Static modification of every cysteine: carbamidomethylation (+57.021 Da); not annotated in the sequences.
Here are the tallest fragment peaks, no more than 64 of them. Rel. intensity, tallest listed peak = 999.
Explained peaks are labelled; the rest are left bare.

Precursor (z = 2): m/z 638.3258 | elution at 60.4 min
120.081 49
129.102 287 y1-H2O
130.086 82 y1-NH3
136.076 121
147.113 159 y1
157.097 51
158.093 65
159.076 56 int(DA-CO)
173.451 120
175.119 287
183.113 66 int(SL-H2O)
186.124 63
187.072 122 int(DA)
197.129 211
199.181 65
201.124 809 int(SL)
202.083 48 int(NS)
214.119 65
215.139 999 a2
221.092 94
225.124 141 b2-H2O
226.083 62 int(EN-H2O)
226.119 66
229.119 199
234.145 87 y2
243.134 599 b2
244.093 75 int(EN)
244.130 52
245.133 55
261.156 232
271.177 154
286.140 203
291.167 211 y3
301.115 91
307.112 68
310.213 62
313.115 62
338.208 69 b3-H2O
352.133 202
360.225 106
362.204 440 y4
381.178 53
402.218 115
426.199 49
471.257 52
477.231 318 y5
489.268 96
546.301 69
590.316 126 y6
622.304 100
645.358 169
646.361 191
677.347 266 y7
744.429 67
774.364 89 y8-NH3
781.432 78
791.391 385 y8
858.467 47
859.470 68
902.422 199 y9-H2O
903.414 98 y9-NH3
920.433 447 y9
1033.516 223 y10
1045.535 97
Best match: ELIENSLDAGSK (99%)
Modifications: none | Chemical formula: C53H90N14O22 | Share of listed intensity explained: 62% | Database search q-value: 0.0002 | From protein: DNA mismatch repair protein MutL (mutL, D5RD84) | Residues: 30-41 | Taxon: Fusobacterium nucleatum | Order not shown by the fragments: E1-L2
Looks chimeric with: DLGENVGVEVNK, charge 2, m/z 636.83; its peaks: b2 229.119, y2 261.156, b3 286.140, y3 360.225, y4 489.268, y6 645.358, y7 744.429, y8 858.467

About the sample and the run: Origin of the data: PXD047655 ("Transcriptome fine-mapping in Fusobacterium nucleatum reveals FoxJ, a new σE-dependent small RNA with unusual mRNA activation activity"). In terms of species, the sample is from Fusobacterium nucleatum subsp. nucleatum ATCC 23726. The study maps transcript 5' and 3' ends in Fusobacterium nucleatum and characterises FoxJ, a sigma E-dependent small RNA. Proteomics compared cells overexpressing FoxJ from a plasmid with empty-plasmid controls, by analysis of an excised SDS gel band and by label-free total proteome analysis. enzyme=trypsin. Fragmentation was carried out by HCD, with Orbitrap Fusion as the instrument.